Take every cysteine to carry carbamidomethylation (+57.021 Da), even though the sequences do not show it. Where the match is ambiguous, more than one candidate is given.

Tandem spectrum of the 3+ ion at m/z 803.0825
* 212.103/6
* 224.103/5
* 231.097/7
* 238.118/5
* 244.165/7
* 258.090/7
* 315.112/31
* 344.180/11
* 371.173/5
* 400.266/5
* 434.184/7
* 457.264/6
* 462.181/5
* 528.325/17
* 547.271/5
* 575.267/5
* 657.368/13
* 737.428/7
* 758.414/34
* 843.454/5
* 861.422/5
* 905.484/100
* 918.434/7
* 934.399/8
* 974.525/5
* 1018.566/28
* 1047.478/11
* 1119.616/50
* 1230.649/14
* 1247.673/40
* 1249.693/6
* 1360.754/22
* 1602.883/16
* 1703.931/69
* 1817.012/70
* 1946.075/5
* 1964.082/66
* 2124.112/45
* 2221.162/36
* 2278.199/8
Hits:
- Q(deam)GPCFLTELIQTIFTEQRPK [95%]
Mods: deamidation on Q1
Intensity explained: 92%
Bonds covered: 18 of 19
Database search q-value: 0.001
Precursor neutral mass: 2406.226 Da
Order not shown by the fragments: P19-K20
Ion assignments:
* 212.103/6 unassigned
* 224.103/5 unassigned
* 231.097/7 internal TE
* 238.118/5 unassigned
* 244.165/7 y2
* 258.090/7 internal PC
* 315.112/31 internal GPC
* 344.180/11 internal LTE
* 371.173/5 unassigned
* 400.266/5 y3
* 434.184/7 unassigned
* 457.264/6 internal LTEL
* 462.181/5 internal GPCF
* 528.325/17 y4
* 547.271/5 unassigned
* 575.267/5 unassigned
* 657.368/13 y5
* 737.428/7 y12++
* 758.414/34 y6
* 843.454/5 unassigned
* 861.422/5 unassigned
* 905.484/100 y7
* 918.434/7 unassigned
* 934.399/8 b8
* 974.525/5 unassigned
* 1018.566/28 y8
* 1047.478/11 b9
* 1119.616/50 y9
* 1230.649/14 y10-NH3
* 1247.673/40 y10
* 1249.693/6 unassigned
* 1360.754/22 y11
* 1602.883/16 y13
* 1703.931/69 y14
* 1817.012/70 y15
* 1946.075/5 y16-H2O
* 1964.082/66 y16
* 2124.112/45 y17
* 2221.162/36 y18
* 2278.199/8 y19

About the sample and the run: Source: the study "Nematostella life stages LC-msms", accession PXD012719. Species: Nematostella vectensis. Digestion was done with trypsin. Measurements were performed with Q Exactive as the instrument. Multiply charged fragments may be listed at their singly charged m/z, since the data were charge-deconvoluted.